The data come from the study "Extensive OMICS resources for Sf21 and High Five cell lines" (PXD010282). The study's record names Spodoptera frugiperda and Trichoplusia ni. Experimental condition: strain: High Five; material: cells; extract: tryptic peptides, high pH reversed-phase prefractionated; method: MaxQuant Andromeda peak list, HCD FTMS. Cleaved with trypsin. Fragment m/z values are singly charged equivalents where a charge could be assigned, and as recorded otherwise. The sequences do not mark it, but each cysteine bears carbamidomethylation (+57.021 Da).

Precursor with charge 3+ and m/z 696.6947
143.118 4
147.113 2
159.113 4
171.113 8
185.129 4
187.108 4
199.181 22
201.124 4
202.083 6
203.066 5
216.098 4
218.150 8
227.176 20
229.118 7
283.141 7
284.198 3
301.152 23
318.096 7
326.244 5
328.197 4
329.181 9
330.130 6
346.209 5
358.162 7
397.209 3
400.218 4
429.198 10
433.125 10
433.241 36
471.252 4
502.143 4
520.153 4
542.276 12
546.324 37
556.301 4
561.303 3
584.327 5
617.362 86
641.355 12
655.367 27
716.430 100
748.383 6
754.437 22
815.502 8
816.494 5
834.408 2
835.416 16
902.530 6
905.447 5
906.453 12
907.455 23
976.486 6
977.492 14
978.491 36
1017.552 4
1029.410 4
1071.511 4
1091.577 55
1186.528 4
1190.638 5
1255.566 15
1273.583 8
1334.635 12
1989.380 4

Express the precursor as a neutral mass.
Mass (neutral) 2087.062 Da, computed as (m/z − 1.00728) × 3.

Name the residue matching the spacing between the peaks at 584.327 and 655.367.
The two peaks differ by 71.040; this matches alanine (A), residue mass 71.037.

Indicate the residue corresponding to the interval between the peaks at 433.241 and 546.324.
It works out to 113.083, which fits leucine or isoleucine (L/I) (residue mass 113.084).

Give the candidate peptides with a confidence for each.
#1 LIVEEAVSDDN[Deamidated]SVVALSQAK, 99%

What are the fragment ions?
143.118	internal AV-CO
147.113	y1+
159.113	internal VS-CO
171.113	internal AV
185.129	internal AL
187.108	internal VS
199.181	a2+
201.124	y2-NH3+
203.066	internal SD
216.098	internal SQ
218.150	y2+
227.176	b2+
229.118	internal VE
284.198	internal VAL
318.096	internal SDD
326.244	b3+
328.197	y3-H2O+
329.181	y3-NH3+
330.130	internal EEA
346.209	y3+
358.162	internal VEE
400.218	internal ALSQ
429.198	internal VEEA
433.241	y4+
546.324	y5+
584.327	b5+
617.362	y6+
655.367	b6+
716.430	y7+
754.437	b7+
815.502	y8+
902.530	y9+
1017.552	y10+
1071.511	b10+
1255.566	b12-H2O+
1273.583	b12+
1334.635	y13+

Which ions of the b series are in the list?
b2, b3, b5, b6, b7, b10 and b12.

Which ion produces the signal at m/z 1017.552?
The peak at m/z 1017.552 is the ion y10+, which here means the last 10 residues (NSVVALSQAK), charge 1+.

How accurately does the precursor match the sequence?
-0.5 ppm, based on a calculated m/z of 696.6951.